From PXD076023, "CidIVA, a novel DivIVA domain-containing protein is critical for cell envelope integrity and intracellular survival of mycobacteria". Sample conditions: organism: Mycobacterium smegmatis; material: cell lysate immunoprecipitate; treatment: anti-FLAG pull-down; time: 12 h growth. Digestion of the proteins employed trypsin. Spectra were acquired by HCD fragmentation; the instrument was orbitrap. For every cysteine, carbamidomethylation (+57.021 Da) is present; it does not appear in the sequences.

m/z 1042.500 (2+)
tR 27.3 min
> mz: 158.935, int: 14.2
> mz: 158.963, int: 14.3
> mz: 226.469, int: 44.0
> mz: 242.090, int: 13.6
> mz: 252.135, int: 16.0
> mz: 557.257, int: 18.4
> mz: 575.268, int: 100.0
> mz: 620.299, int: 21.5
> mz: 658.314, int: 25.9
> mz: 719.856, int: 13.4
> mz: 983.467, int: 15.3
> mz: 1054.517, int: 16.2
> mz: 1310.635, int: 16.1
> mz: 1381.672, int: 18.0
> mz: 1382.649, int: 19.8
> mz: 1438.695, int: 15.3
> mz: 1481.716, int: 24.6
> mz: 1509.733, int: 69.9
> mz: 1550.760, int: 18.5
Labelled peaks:
575.268: y6
658.314: b6
1054.517: b10
620.299: b13++ +GAG
1310.635: b14 +A
1381.672: b15 +A
1438.695: b16 +G
719.856: b16++
1509.733: b17 +A
557.257: y6-H2O
Matches:
1) RAETAEPDLAGAGAAGAPTAGTE	fairly high
Share of listed intensity explained: 64%
Order not shown by the fragments: R1-E6, P7-A10, G11-G13, P18-E23